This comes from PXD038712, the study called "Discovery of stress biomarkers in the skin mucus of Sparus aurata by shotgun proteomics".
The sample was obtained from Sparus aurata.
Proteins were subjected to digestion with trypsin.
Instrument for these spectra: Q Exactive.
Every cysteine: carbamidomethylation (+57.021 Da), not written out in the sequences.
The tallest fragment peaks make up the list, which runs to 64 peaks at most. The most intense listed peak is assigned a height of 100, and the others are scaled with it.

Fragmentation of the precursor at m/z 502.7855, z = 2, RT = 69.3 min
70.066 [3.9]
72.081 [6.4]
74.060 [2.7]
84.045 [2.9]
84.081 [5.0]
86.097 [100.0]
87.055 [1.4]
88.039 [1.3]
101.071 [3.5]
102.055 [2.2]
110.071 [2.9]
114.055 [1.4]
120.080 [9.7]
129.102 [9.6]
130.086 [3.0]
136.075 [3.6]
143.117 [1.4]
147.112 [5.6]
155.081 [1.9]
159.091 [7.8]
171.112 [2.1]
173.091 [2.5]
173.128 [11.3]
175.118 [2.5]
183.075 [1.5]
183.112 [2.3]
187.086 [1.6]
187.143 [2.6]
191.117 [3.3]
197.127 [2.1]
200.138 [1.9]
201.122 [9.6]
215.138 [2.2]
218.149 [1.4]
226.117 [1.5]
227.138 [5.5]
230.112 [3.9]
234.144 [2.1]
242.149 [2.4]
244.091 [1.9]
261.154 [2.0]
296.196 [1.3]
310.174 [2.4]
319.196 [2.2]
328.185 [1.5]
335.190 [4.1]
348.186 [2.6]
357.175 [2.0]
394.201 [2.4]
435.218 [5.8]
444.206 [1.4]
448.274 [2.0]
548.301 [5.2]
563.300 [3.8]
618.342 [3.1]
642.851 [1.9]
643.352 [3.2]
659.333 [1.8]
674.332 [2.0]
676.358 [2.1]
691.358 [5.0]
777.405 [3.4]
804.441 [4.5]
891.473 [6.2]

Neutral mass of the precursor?
Neutral mass = 2 × (m/z − 1.00728) = 1003.556 Da.

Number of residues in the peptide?
The peptide is 9 residues long.

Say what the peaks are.
86.10 L/I immonium, 173.13 a2, 201.12 b2, 129.10 y1-H2O, 891.47 y8, 147.11 y1, 84.08 K-NH3 immonium, 691.36 y6, 804.44 y7, 335.19 y3, 563.30 y5, 101.07 Q immonium, 130.09 y1-NH3, 84.05 Q-NH3 immonium, 74.06 T immonium, 187.14 int(IT-CO), 242.15 int(IQ), 183.11 b2-H2O, 215.14 int(IT), 197.13 int(IT-H2O), 234.14 y2, 357.18 int(IQD), 448.27 y4, 674.33 y6-NH3, 244.09 int(QD), 444.21 int(SIQD), 296.20 b3-H2O, 88.04 D immonium

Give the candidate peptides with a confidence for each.
ISIQDITSK (near certain, 99%)

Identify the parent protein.
Caspase-6 (CASP6, A0A671WS44), residues 140 to 148.

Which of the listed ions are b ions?
b2.